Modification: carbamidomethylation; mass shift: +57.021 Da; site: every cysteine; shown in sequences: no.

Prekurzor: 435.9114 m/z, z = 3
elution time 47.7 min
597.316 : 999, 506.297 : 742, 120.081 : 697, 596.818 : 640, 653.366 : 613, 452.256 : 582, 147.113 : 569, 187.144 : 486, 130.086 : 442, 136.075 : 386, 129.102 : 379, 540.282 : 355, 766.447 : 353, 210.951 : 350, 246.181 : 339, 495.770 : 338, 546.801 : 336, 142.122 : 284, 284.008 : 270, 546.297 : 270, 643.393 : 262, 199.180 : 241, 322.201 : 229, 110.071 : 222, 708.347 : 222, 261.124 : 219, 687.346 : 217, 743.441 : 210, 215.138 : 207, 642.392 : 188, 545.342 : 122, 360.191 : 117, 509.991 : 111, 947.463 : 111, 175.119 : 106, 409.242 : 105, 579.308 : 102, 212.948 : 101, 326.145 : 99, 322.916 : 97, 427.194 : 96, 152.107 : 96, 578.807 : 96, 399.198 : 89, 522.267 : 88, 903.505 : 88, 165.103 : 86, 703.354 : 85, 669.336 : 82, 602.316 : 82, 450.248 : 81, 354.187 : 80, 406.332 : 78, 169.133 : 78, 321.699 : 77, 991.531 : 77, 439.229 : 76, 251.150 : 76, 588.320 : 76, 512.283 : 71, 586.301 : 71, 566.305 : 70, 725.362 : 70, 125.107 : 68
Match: LTTSHLFPYVK, near certain, 99%
Modifications: none
Formula: C63H96N14O16
Monoisotopic mass: 1304.7129 Da
Mass error: -0.4 ppm
Bond coverage: 10 of 10
Observed mass: 1304.712 Da
Residues whose order the peaks leave open: none
Peak labels: 110.071 [H immonium] | 120.081 [F immonium] | 129.102 [y1-H2O] | 130.086 [y1-NH3] | 136.075 [Y immonium] | 147.113 [y1] | 187.144 [a2] | 215.138 [b2] | 246.181 [y2] | 251.150 [int. HL] | 261.124 [int. PY] | 326.145 [int. TSH] | 360.191 [int. PYV] | 409.242 [y3] | 427.194 [int. TTSH] | 439.229 [int. TSHL] | 452.256 [y7²⁺] | 495.770 [y8²⁺] | 506.297 [y4] | 512.283 [a5] | 522.267 [b5-H2O] | 540.282 [b5] | 546.297 [y9²⁺] | 546.801 [y9²⁺ iso1] | 596.818 [y10²⁺] | 653.366 [b6] | 766.447 [y6] | 903.505 [y7]

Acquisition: Sample from Homo sapiens. The data were collected using HCD fragmentation.